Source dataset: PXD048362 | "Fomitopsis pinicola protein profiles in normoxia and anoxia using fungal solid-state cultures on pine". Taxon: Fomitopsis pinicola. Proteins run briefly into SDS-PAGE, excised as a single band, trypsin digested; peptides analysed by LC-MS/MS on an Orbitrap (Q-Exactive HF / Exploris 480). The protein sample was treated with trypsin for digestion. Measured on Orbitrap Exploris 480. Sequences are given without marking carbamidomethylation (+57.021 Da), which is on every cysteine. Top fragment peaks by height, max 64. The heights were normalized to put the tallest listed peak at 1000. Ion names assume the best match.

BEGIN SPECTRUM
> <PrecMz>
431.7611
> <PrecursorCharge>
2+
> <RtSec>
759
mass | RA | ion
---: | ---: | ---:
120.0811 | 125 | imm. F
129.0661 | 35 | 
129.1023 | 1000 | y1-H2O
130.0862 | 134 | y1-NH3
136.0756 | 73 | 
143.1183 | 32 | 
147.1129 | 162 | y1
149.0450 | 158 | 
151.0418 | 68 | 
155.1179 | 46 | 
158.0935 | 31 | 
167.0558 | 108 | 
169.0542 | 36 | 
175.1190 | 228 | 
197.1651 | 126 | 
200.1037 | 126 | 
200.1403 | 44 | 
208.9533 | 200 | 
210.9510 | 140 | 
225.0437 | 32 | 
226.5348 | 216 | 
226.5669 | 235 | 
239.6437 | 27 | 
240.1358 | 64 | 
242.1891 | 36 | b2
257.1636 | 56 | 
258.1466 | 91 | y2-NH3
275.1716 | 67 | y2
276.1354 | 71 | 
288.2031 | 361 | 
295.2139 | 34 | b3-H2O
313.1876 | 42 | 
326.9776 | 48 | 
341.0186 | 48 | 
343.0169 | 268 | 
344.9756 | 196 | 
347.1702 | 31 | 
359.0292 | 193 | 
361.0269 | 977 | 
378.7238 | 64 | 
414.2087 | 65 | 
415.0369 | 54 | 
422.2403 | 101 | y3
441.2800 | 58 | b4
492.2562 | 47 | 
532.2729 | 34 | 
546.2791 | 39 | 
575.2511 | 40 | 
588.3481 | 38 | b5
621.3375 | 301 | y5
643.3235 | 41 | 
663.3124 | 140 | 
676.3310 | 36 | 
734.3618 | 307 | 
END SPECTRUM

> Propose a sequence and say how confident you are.
- KIAQFQK (very likely)

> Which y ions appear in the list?
y1, y2, y3 and y5.